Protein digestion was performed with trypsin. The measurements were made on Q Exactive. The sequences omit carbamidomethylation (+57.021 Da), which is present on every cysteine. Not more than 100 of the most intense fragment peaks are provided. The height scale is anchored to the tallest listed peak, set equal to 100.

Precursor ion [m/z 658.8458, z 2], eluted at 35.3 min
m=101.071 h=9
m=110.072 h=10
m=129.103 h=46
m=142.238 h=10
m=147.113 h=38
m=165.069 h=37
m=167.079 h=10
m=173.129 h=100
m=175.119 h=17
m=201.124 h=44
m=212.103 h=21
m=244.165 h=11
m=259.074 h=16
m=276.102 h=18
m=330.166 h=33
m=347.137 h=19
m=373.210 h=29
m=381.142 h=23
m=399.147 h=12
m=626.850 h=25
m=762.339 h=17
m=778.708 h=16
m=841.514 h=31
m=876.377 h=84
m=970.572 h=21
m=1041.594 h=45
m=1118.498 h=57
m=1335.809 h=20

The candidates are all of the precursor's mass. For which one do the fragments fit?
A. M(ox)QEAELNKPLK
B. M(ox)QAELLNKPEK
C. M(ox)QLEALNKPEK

Option B. b and y ions with a match: 4 for A, 6 for B and 4 for C.

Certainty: very strong
Labelled peaks:
101.071: Q immonium
129.103: y1-H2O+
147.113: y1+
212.103: b2-CH4SO+
259.074: b2-NH3+
276.102: b2+
347.137: b3+
373.210: y3+
626.850: p-CH4SO++
841.514: y7+
1041.594: y9+